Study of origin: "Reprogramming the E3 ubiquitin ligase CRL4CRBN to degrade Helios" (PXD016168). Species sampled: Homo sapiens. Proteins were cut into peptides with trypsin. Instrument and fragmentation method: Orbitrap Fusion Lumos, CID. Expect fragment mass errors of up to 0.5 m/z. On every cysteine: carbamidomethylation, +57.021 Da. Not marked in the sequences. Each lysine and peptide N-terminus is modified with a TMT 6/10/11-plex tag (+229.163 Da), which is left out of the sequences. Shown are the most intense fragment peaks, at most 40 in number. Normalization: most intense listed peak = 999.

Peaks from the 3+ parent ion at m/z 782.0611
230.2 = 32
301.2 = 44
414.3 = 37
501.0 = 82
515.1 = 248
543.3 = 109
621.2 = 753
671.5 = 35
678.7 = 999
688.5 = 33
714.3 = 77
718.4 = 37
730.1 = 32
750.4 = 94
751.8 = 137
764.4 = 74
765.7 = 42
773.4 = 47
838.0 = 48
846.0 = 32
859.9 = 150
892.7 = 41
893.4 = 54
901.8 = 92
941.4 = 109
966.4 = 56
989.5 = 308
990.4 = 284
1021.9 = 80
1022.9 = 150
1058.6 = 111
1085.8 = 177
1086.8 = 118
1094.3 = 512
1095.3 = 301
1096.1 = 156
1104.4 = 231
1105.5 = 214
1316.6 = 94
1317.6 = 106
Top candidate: ALEQKPDDAQ[Deamidated]YYCQR
Chance of being right: 75%
Competing matches: ALEQKPDDAQYYCQ[Deamidated]R - 15%
Source protein: Protein SGT1 homolog (SUGT1, Q9Y2Z0) | Species: Homo sapiens | Observed mass: 2343.161 Da
Fragment matches for the leading candidate: 301.2 = b1, 414.3 = b2, 515.1 = b5++, 543.3 = b3, 621.2 = b7++, 671.5 = b4, 678.7 = b8++, 714.3 = b9++, 859.9 = b11++, 901.8 = y12++, 941.4 = b12++, 966.4 = y13++, 989.5 = y7, 1021.9 = b13++, 1022.9 = y14++, 1085.8 = b14++, 1104.4 = y8, 1316.6 = y10